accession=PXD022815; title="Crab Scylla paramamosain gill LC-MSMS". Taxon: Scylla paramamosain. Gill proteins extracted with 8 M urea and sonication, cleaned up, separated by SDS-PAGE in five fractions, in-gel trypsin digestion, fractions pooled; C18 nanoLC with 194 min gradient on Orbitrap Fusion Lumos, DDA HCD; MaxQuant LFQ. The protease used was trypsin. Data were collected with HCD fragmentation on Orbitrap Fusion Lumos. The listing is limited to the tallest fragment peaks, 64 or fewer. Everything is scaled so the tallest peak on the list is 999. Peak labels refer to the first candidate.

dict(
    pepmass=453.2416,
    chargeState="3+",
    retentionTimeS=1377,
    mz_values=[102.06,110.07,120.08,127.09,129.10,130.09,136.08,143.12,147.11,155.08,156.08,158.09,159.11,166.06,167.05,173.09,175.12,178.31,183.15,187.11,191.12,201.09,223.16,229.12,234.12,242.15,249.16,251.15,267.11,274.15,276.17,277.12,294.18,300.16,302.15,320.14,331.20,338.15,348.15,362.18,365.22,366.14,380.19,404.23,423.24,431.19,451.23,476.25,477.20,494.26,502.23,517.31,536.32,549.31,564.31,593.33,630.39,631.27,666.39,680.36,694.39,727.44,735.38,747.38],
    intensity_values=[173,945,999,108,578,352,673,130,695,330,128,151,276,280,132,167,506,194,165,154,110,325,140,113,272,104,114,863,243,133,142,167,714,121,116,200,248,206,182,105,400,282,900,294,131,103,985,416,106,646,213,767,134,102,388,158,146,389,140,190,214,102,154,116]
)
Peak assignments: [(147.11, "y1 +K"), (294.18, "y2 +F"), (365.22, "y3 +A"), (494.26, "y4 +E"), (593.33, "y5 +V"), (680.36, "y6 +S"), (251.15, "b2 +IH"), (380.19, "b3 +E"), (451.23, "b4 +A"), (564.31, "b5 +L"), (129.10, "y1-H2O"), (130.09, "y1-NH3"), (276.17, "y2-H2O"), (476.25, "y4-H2O"), (362.18, "b3-H2O"), (747.38, "b7-H2O"), (223.16, "a2"), (423.24, "a4"), (536.32, "a5"), (159.11, "internal SV-CO"), (173.09, "internal EA-CO"), (187.11, "internal SV"), (201.09, "internal EA"), (229.12, "internal VE"), (267.11, "internal HE"), (300.16, "internal VEA"), (320.14, "internal HEA-H2O"), (338.15, "internal HEA"), (348.15, "internal EAF"), (102.06, "imm E"), (110.07, "imm H"), (120.08, "imm F")]
Suggested sequence: IHEALNSVEAFK 0.99
Modified residues: none | Molecular formula: C61H96N16O19 | Precursor mass error: -0.6 ppm | Explained intensity: 63% | Protein: maleylacetoacetate isomerase (O3P69_003691, A0AAW0UGG4) | Residues: 186-197 | Protein's organism: Scylla paramamosain | Residues whose order the peaks leave open: I1-H2